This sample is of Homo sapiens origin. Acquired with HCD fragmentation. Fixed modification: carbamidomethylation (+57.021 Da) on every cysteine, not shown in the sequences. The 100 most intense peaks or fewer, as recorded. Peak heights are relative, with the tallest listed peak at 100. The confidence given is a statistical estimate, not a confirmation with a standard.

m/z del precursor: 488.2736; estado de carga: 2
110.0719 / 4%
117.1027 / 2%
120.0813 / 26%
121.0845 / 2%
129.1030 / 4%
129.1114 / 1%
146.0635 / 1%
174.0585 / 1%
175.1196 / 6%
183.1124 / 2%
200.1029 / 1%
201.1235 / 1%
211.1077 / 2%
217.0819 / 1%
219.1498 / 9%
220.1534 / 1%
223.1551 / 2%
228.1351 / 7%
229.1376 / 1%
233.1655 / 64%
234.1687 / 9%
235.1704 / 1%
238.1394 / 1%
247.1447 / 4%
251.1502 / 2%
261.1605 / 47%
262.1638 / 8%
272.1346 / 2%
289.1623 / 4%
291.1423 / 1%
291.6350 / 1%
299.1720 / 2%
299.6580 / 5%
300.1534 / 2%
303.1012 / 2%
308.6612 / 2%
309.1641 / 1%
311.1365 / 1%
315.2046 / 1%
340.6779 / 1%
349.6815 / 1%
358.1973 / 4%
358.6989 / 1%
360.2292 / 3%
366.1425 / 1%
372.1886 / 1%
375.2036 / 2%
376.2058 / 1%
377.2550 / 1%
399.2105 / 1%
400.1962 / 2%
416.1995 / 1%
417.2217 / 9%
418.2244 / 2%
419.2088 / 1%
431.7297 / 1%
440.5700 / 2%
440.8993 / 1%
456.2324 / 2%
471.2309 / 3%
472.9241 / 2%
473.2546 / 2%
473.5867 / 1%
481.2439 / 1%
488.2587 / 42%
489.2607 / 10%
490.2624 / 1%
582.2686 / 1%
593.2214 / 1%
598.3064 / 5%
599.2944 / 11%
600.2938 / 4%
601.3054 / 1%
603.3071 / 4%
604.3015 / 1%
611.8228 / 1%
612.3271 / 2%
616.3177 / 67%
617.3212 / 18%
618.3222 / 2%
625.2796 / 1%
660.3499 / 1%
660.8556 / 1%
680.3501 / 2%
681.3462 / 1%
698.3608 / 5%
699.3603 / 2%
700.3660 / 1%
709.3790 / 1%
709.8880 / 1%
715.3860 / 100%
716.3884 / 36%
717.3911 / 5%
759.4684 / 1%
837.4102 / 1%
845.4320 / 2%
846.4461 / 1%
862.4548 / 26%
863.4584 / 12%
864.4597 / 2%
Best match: IFVQAQNR
Estimated confidence: secure, 99%
Also possible: none in contention
PTMs: none; Molecular formula: C43H70N14O12; Theoretical neutral mass: 974.5298 Da; Matched intensity: 81%; Bond coverage: 6 of 7; Species: Homo sapiens; Precursor neutral mass: 974.533 Da
Matched peaks:
mz,ion
175.1196,y1
289.1623,y2
417.2217,y3
616.3177,y5
308.6612,y5(2+)
715.3860,y6
358.1973,y6(2+)
862.4548,y7
431.7297,y7(2+)
261.1605,b2
360.2292,b3
272.1346,y2-NH3
399.2105,y3-H2O
400.1962,y3-NH3
471.2309,y4-NH3
599.2944,y5-NH3
698.3608,y6-NH3
349.6815,y6-NH3(2+)
845.4320,y7-NH3
233.1655,a2
200.1029,int. QA
219.1498,int. FV-CO
228.1351,int. VQ
247.1447,int. FV
299.1720,int. VQA
375.2036,int. FVQ
120.0813,imm. F
121.0845,imm. F iso1
220.1534,int. FV-CO iso1
229.1376,int. VQ iso1
234.1687,a2 iso1
235.1704,a2 iso2
262.1638,b2 iso1
309.1641,y5(2+) iso1
358.6989,y6(2+) iso1
376.2058,int. FVQ iso1
418.2244,y3 iso1
600.2938,y5-NH3 iso1
617.3212,y5 iso1
618.3222,y5 iso2
699.3603,y6-NH3 iso1
700.3660,y6-NH3 iso2
716.3884,y6 iso1
717.3911,y6 iso2
863.4584,y7 iso1
864.4597,y7 iso2